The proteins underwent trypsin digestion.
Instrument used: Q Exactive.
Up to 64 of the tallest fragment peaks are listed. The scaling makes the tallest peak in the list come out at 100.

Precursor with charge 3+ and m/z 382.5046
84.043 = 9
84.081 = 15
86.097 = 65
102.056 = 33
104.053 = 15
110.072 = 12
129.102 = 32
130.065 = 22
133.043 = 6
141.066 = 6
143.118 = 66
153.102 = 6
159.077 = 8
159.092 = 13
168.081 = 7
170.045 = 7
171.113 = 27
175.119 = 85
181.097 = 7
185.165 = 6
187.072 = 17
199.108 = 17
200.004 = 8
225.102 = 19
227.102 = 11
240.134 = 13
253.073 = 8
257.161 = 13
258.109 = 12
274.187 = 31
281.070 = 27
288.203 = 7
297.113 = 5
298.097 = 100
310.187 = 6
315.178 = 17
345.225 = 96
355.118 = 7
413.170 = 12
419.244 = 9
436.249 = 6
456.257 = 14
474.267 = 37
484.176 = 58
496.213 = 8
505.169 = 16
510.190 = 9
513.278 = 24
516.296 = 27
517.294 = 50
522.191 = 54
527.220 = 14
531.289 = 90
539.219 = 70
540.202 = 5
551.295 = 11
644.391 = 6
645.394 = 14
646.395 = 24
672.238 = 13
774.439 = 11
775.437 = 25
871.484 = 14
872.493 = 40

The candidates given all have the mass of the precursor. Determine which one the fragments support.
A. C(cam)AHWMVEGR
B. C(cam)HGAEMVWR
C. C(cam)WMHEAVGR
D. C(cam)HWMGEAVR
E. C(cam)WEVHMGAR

Answer: D
b and y ion matches: 2 for A, 3 for B, 2 for C, 8 for D and 1 for E.

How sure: 0.99
Peak assignments: 102.056 is E immonium; 104.053 is M immonium; 110.072 is H immonium; 133.043 is a1; 159.092 is W immonium; 175.119 is y1; 257.161 is y2-NH3; 258.109 is internal GEA; 274.187 is y2; 298.097 is b2; 345.225 is y3; 456.257 is y4-H2O; 474.267 is y4; 484.176 is b3; 513.278 is y5-H2O; 531.289 is y5; 672.238 is b5